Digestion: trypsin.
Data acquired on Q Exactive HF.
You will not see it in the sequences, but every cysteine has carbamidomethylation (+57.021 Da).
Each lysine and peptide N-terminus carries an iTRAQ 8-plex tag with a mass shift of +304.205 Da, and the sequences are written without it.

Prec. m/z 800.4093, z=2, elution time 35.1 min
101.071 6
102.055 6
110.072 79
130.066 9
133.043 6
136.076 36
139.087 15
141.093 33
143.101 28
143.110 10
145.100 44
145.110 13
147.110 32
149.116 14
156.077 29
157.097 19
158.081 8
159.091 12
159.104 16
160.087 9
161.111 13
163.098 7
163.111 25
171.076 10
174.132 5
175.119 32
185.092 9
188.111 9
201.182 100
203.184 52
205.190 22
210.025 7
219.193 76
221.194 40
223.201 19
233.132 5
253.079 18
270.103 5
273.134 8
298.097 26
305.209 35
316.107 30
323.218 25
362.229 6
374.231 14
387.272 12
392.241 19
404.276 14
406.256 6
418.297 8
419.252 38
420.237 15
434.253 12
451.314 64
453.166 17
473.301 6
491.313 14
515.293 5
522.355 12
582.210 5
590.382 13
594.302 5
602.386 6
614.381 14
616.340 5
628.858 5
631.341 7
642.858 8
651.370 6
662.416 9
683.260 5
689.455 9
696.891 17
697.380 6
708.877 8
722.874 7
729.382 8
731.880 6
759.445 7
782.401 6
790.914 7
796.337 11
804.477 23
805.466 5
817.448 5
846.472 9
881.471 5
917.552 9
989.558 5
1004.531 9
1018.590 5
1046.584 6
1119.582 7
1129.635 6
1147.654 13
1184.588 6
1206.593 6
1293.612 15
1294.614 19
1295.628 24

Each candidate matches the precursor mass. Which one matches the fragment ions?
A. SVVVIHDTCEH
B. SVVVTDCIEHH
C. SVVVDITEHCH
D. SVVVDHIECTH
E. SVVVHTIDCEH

C, i.e. SVVVDITEHCH. Ion types: b and y; matched: 6 for A, 6 for B, 15 for C, 8 for D and 6 for E.

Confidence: firm, 99%
Annotation:
  156.077 y1
  316.107 y2
  453.166 y3
  582.210 y4
  683.260 y5
  796.337 y6
  392.241 b1
  491.313 b2
  590.382 b3
  689.455 b4
  804.477 b5
  917.552 b6
  1147.654 b8
  642.858 b9^2
  722.874 b10^2
  298.097 y2-18
  473.301 b2-18
  1129.635 b8-18
  102.055 imm(E)
  110.072 imm(H)
  133.043 imm(C(cam))